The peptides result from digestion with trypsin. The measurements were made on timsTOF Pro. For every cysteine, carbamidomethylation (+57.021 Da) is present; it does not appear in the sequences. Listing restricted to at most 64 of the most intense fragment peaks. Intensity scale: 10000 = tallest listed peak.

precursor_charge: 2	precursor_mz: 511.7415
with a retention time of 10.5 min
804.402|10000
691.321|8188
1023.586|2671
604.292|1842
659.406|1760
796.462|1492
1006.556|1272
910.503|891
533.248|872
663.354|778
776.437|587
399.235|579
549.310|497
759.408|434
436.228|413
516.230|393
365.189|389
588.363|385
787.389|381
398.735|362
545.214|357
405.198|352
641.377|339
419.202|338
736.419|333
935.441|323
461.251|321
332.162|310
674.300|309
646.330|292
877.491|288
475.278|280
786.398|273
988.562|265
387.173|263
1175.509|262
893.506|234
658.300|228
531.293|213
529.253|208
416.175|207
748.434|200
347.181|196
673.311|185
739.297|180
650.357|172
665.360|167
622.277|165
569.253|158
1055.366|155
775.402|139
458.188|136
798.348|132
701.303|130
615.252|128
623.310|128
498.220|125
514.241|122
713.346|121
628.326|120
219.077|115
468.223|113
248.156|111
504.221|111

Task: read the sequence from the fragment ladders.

The 2+ precursor ion, m/z 511.7415, has neutral mass 1021.468 Da.

The y ions, taken from the C-terminus, build up from water plus a proton (19.018):
y(n) 405.198: +386.180 = an unresolved gap
y(n) 533.248: +128.050 = Q
y(n) 604.292: +71.044 = A
y(n) 691.321: +87.029 = S
y(n) 804.402: +113.081 = L/I
y(n) 935.441: +131.039 = M
MH+ minus the last y ion: 87.03 = S

We read the b series from the N-terminus, starting from a proton (1.007):
b2 219.077: +218.070 = a gap consistent with A + M(+15.99), or M + S
b3 332.162: +113.085 = L/I
b4 419.202: +87.040 = S

Result: SMLSAQ[386.180 Da], incomplete where a mass is shown. Any L could be I.

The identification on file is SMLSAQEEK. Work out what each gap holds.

The gap of 386.180 is EEK, calculated 386.180.
Its calculated mass is 1021.475 Da, and the precursor gives 1021.468.

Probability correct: 99%
Annotation: 804.40 = y7, 691.32 = y6, 604.29 = y5, 533.25 = y4, 516.23 = y4-NH3, 787.39 = y7-NH3, 405.20 = y3, 419.20 = b4, 935.44 = y8, 332.16 = b3, 674.30 = y6-NH3, 786.40 = y7-H2O, 416.18 = int(SAQE), 673.31 = y6-H2O, 458.19 = int(AQEE), 219.08 = b2, 468.22 = y8++
Apparently also in the isolation window: LNHAINLTK (2+), giving 248.16 = y2, 365.19 = b3, 436.23 = b4, 549.31 = b5, 588.36 = y5, 659.41 = y6, 663.35 = b6, 776.44 = b7, 796.46 = y7, 910.50 = y8